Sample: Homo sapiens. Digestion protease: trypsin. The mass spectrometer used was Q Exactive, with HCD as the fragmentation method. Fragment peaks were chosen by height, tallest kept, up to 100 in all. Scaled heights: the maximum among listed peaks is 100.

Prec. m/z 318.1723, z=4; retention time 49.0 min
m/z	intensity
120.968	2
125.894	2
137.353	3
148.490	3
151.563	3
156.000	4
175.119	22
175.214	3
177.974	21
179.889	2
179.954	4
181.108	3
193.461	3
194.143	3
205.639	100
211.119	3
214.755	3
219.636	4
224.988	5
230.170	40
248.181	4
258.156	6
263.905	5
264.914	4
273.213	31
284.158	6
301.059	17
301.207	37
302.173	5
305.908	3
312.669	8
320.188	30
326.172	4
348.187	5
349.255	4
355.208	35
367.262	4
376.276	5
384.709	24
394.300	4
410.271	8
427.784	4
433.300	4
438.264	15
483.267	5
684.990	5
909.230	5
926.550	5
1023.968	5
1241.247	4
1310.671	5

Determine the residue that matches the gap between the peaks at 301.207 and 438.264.
Difference 137.057, in line with histidine (H) (residue mass 137.059).

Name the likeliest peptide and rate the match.
- (tmt)-AHEGARPM(ox)R: 0.98

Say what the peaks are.
y1 at 175.119 | b1 at 301.207 | b2 at 438.264 | b2²⁺ at 219.636 | b3²⁺ at 284.158 | b4²⁺ at 312.669 | b5²⁺ at 348.187 | y2-CH4SO at 258.156 | y3-CH4SO at 355.208 | a1 at 273.213 | a2 at 410.271 | parent-CH4SO⁴⁺ at 302.173 | intact tag at 230.170

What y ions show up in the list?
y1.

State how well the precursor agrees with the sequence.
Computed m/z 318.1725, giving -0.8 ppm error.